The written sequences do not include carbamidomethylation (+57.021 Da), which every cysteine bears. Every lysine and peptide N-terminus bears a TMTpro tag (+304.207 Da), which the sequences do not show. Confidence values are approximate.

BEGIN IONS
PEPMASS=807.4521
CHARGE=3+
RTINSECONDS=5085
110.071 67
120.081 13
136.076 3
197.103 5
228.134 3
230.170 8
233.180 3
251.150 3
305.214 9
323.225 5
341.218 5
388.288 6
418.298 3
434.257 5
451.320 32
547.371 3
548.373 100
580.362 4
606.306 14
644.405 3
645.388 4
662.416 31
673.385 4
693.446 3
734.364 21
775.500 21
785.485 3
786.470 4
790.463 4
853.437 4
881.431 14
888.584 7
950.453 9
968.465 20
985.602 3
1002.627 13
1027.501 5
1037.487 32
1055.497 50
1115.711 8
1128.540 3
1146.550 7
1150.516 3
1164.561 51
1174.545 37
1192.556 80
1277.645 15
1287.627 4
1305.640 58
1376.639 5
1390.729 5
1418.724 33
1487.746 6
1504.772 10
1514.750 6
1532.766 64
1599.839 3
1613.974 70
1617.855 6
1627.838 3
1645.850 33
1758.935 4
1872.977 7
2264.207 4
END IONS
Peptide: EGDQFSSHLINLLNPK (prob. 99%)
Modified residues: only the fixed ones | Monoisotopic mass: 2419.3357 Da | Precursor mass error: -0.5 ppm | Share of listed intensity explained: 85% | Organism: Rattus norvegicus | Order not fixed by the main ion series: G2-D3
Annotation: y1 (451.320), y2 (548.373), y3 (662.416), y4 (775.500), y5 (888.584), y6 (1002.627), y7 (1115.711), b1 (434.257), b3 (606.306), b4 (734.364), b5 (881.431), b6 (968.465), b7 (1055.497), b8 (1192.556), b9 (1305.640), b10 (1418.724), b11 (1532.766), b12 (1645.850), b13 (1758.935), b14 (1872.977), y3-H2O (644.405), y3-NH3 (645.388), y6-NH3 (985.602), b6-H2O (950.453), b7-H2O (1037.487), b8-H2O (1174.545), b9-H2O (1287.627), b11-H2O (1514.750), b12-H2O (1627.838), a5 (853.437), a7 (1027.501), a8 (1164.561), a9 (1277.645), a10 (1390.729), a11 (1504.772), a12 (1617.855), internal-IN (228.134), internal-HL (251.150), internal-LIN (341.218), imm H (110.071), imm F (120.081), whole tag (305.214)

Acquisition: Origin (species): Rattus norvegicus. Digest: trypsin. The instrument used was Q Exactive HF.